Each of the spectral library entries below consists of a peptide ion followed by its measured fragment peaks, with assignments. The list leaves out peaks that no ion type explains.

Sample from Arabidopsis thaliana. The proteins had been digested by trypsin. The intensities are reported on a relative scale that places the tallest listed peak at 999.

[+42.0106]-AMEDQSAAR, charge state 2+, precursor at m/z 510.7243
'84.045': 67 (imm E-18)
'101.071': 37 (imm Q)
'102.055': 63 (imm E)
'104.053': 999 (imm M)
'114.055': 45 (b1)
'175.119': 180 (y1)
'233.095': 110 (ME-28 internal)
'245.096': 110 (b2)
'246.157': 65 (y2)
'261.090': 159 (ME internal)
'317.192': 60 (y3)
'376.117': 54 (MED internal)
'404.225': 178 (y4)
'515.255': 50 (y5-17)
'532.284': 187 (y5)
'647.311': 374 (y6)
'758.339': 60 (y7-18)
'776.353': 250 (y7)
ID confidence: 99%